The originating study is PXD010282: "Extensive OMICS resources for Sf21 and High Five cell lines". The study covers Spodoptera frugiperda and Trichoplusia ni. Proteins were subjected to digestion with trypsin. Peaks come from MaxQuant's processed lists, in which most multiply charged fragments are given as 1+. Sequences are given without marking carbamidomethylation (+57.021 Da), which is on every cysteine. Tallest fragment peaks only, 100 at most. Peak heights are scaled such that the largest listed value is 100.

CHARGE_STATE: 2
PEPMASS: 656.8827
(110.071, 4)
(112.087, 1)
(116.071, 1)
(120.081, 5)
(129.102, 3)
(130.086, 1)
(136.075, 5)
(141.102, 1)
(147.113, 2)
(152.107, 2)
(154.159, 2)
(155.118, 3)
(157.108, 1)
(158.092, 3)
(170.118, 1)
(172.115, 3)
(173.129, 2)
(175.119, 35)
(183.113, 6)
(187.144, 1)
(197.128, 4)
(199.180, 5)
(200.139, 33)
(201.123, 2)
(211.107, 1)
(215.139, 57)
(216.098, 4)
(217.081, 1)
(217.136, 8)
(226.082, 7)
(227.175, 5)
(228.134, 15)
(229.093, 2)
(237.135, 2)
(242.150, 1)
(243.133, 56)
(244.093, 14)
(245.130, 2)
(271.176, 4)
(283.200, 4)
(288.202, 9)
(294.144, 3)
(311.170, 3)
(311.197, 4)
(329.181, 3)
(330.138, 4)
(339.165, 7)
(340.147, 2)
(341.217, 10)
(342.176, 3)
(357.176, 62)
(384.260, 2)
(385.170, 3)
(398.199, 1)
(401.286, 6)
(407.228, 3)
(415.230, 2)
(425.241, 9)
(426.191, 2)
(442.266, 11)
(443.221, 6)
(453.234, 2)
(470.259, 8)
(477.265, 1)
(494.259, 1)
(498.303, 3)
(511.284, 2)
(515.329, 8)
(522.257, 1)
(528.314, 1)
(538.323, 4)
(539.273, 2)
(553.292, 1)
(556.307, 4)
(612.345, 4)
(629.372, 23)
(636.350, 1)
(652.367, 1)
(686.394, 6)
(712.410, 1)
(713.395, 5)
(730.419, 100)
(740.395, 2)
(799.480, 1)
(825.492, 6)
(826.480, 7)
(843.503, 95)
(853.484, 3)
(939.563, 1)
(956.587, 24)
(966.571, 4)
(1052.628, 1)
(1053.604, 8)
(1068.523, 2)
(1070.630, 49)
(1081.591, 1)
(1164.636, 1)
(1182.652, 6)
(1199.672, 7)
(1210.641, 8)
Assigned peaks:
112.09: Imm-R-NH3
157.11: y1-H2O
158.09: y1-NH3
175.12: y1
199.18: internal-LL-CO
200.14: internal-NL-CO
215.14: a2
216.10: internal-TN
226.08: internal-EN-H2O
227.18: internal-LL
228.13: internal-NL
229.09: internal-NN
243.13: b2
244.09: internal-EN
271.18: y2-NH3
288.20: y2
329.18: a3
330.14: internal-TNN
339.17: b3-H2O
340.15: b3-NH3
341.22: internal-NLL
342.18: internal-NNL
357.18: b3
384.26: y3-NH3
401.29: y3
442.27: a4
443.22: internal-LTNN
453.23: b4-NH3
470.26: b4
498.30: y4-NH3
515.33: y4
612.35: y5-NH3
629.37: y5
712.41: y6-H2O
713.40: y6-NH3
730.42: y6
825.49: y7-H2O
826.48: y7-NH3
843.50: y7
939.56: y8-NH3
956.59: y8
1052.63: y9-H2O
1053.60: y9-NH3
1070.63: y9
1182.65: y10-NH3
1199.67: y10
First choice: LENLLTNNLIR
Chance of being right: 99%
Molecular formula: C57H101N17O18 | Precursor mass error: -0.2 ppm | Intensity explained: 83% | Bond coverage: 10 of 10 | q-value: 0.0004 | Measured neutral mass: 1311.751 Da | Residues whose order the peaks leave open: none